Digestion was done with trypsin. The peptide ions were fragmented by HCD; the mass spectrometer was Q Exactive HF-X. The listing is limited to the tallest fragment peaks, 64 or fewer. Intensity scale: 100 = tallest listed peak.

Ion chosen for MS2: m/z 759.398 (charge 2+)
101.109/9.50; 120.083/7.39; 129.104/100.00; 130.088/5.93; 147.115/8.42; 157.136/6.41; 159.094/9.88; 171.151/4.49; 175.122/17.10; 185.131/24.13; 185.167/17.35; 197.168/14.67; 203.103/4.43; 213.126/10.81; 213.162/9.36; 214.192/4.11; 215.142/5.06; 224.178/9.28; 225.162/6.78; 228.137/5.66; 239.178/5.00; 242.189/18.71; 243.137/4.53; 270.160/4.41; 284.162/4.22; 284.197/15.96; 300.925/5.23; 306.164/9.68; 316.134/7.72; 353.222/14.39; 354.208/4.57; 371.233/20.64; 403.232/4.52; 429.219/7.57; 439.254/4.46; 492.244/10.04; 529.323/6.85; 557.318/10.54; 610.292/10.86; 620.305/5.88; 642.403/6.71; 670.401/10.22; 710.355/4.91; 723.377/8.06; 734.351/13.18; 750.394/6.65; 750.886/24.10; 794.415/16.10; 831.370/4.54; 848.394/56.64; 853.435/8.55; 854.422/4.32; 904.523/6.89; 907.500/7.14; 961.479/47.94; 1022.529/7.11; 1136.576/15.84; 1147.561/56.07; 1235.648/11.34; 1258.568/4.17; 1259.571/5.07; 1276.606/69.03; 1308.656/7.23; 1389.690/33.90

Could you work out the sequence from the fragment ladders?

The precursor m/z of 759.398 at charge 2+ translates to a neutral mass of 1516.781 Da.

Take water plus a proton (19.018) as the start and read the y series from the C-terminus:
y1 175.122: +156.104 = R
y2 306.164: +131.042 = M
y3 492.244: +186.080 = W
y4 620.305: +128.061 = Q
y5 734.351: +114.046 = N
y6 848.394: +114.043 = N
y7 961.479: +113.085 = L/I
y8 1147.561: +186.082 = W
y9 1276.606: +129.045 = E
y10 1389.690: +113.084 = L/I
Last y -> MH+ (whole peptide): 128.10 = K

Here is the b series, read from the N-terminus and starting from a proton (1.007):
b2 242.189: +241.182 = a gap, perhaps K + L/I
b3 371.233: +129.044 = E
b4 557.318: +186.085 = W
b5 670.401: +113.083 = L/I

KLEWINNQWMR, calculated mass 1516.761 Da, is the peptide that was matched. Telling L from I takes more than these masses.

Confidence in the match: almost certain, 99%
Ion assignments:
101.11: a_1
159.09: immonium W
175.12: y_1
214.19: a_2
215.14: int LE-CO
224.18: b_2-H2O
225.16: b_2-NH3
228.14: int IN
242.19: b_2
243.14: int LE
306.16: y_2
316.13: int EW
353.22: b_3-H2O
354.21: b_3-NH3
371.23: b_3
429.22: int LEW
492.24: y_3
529.32: a_4
557.32: b_4
620.31: y_4
642.40: a_5
670.40: b_5
734.35: y_5
750.39: prec-H2O²⁺
750.89: prec-NH3²⁺
831.37: y_6-NH3
848.39: y_6
961.48: y_7
1147.56: y_8
1259.57: y_9-NH3
1276.61: y_9
1389.69: y_10